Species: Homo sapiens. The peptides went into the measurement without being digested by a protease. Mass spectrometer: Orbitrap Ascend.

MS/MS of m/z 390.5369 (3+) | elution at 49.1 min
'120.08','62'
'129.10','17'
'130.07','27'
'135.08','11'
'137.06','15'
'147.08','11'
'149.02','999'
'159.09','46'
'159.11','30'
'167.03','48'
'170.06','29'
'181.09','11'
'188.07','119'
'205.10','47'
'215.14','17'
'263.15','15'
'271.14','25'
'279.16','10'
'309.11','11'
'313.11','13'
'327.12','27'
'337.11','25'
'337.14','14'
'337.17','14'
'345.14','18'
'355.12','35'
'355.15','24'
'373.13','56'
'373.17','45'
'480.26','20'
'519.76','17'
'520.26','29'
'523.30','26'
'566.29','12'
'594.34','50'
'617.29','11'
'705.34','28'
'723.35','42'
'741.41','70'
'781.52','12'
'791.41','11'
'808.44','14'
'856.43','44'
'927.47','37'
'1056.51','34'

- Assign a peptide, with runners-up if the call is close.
  LEADFAKRGY
How sure: firm

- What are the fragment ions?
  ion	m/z
immonium F	120.08
a2	215.14
y9-H2O++	519.76
y4	523.30
y5	594.34
y6	741.41
y7	856.43
y8	927.47
y9	1056.51